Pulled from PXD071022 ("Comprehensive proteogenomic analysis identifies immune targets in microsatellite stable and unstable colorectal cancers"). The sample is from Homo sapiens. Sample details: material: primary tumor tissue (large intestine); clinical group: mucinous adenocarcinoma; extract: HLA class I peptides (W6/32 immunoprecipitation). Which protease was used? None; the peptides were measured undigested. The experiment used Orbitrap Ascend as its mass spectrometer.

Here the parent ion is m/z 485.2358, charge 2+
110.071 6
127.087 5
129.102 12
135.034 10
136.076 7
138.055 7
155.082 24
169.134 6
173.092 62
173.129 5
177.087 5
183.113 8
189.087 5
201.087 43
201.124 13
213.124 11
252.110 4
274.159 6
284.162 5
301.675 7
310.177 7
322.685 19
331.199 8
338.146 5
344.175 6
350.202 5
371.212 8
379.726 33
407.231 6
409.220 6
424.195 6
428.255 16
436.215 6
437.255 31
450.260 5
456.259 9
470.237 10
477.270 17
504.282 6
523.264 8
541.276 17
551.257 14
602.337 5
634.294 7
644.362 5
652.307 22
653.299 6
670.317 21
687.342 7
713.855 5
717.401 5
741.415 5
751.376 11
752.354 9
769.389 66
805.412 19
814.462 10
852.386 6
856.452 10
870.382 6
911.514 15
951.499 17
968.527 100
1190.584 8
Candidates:
1) AEVEAHNTV | 99%
Modified residues: none; Precursor mass error: +0.7 ppm; Share of listed intensity explained: 35%; Backbone bonds with an ion: 5 of 8; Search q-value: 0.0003; Taxon: Homo sapiens; Residues the ladder does not order: A1-E2, H6-T8
Marked peaks:
Imm-H: 110.071
a2: 173.092
b2: 201.087
y2-18: 201.124
internal EAH: 338.146
internal AHNT: 424.195
y4: 470.237
y5-18: 523.264
y5: 541.276
y6-18: 652.307
y6: 670.317
y7-18: 751.376
y7-17: 752.354
y7: 769.389
b8: 852.386